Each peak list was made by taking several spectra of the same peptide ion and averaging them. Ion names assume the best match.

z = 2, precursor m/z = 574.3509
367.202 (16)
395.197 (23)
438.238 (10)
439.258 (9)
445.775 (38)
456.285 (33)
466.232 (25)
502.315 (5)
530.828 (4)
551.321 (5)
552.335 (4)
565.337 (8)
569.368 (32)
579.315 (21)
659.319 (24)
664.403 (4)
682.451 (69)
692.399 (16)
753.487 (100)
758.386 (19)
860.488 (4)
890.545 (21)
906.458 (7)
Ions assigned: 367.202 [a4+]; 395.197 [b4+]; 438.238 [a5+]; 439.258 [y4-NH3+]; 445.775 [y8++]; 456.285 [y4+]; 466.232 [b5+]; 502.315 [y9++]; 530.828 [y10++]; 551.321 [a6+]; 552.335 [y5-NH3+]; 565.337 [prec-H2O++]; 569.368 [y5+]; 579.315 [b6+]; 664.403 [a7+]; 682.451 [y6+]; 692.399 [b7+]; 753.487 [y7+]; 860.488 [b9+]; 890.545 [y8+]
Top hit: SGLHALLPALR, probability 99%
Elemental formula: C52H90N16O13
Monoisotopic mass: 1146.6873 Da
Order taken from the database: P8-A9, L10-R11

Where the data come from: The sample comes from Zea mays. The technique used to fragment the peptides was CID.